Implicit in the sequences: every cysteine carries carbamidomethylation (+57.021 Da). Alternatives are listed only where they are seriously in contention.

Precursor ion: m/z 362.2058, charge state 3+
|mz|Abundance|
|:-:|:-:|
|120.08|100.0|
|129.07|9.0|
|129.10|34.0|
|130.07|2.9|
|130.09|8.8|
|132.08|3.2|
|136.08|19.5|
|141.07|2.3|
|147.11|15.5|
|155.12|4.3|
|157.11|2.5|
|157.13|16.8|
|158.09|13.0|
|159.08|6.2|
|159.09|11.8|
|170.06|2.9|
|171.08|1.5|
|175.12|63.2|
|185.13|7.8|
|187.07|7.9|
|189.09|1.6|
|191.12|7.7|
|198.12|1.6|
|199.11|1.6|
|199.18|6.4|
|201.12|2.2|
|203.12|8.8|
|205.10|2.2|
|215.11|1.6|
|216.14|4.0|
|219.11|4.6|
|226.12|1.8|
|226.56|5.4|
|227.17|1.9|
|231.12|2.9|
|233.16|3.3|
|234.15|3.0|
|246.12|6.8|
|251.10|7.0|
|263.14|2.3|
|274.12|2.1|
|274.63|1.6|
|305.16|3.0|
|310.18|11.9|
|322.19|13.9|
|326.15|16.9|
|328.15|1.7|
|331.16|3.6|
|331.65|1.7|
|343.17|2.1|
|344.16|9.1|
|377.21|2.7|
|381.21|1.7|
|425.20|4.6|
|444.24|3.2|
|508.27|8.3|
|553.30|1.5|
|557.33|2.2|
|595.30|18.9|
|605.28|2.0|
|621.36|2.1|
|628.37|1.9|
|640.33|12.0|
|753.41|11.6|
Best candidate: FALLSKDYK (0.99)
Mods: none
Molecular formula: C52H81N11O14
Monoisotopic mass: 1083.5964 Da
Mass error: -0.8 ppm
Intensity explained: 44%
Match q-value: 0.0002
Species: Fervidobacterium pennivorans
Peak labels: 120.08 -> F immonium; 129.10 -> y1-18; 136.08 -> Y immonium; 147.11 -> y1; 640.33 -> y5; 310.18 -> y2; 753.41 -> y6; 130.09 -> y1-17; 191.12 -> a2; 425.20 -> y3; 219.11 -> b2; 331.16 -> int(SKD); 444.24 -> int(LSKD); 377.21 -> y6^2+; 553.30 -> y4

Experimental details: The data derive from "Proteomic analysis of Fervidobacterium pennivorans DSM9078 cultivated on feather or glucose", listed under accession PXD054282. In terms of species, the sample is from Fervidobacterium pennivorans DSM 9078. Experimental condition: strain: DSM 9078; genome: CP003260. The sample was digested using trypsin. Tandem mass spectra were obtained on Orbitrap Exploris 480.